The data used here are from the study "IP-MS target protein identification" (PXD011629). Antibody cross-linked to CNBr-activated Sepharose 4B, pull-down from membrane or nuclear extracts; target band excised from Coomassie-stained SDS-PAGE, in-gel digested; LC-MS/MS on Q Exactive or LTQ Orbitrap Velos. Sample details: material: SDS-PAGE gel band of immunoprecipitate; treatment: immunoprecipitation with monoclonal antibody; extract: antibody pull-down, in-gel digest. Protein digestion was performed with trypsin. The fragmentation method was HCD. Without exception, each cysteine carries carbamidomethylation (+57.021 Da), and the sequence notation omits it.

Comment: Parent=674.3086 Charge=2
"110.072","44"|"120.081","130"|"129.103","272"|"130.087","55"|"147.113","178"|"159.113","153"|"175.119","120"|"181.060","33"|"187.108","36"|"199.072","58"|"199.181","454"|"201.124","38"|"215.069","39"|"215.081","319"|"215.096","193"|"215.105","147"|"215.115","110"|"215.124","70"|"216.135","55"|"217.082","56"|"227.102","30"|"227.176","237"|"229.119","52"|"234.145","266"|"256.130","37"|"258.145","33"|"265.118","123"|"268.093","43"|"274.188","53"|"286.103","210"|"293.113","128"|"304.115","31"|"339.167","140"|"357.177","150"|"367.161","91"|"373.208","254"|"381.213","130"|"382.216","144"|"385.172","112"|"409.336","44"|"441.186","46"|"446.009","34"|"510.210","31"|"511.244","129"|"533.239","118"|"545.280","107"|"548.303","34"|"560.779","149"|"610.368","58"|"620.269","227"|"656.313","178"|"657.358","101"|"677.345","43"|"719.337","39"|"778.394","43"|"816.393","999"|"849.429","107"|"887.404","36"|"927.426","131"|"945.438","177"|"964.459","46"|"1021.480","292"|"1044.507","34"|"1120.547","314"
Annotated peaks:
* 129.103 = y1-H2O
* 130.087 = y1-NH3
* 147.113 = y1
* 199.072 = b2-H2O
* 217.082 = b2
* 258.145 = y2-H2O
* 286.103 = b3-H2O
* 304.115 = b3
* 373.208 = y3
* 385.172 = b4-H2O
* 533.239 = y4
* 620.269 = y5
* 719.337 = y6
* 816.393 = y7
* 927.426 = y8-H2O
* 945.438 = y8
* 1044.507 = y9
Peptide: ESSVEPVSCPEK (very high)
Mods: only the fixed ones | Theoretical neutral mass: 1346.6024 Da | Precursor error: +0.2 ppm | Explained intensity: 36% | Backbone bonds with an ion: 9 of 11 | Protein: T-cell surface antigen CD2 (CD2, P06729) | Residues the ladder does not order: E1-S2, P10-E11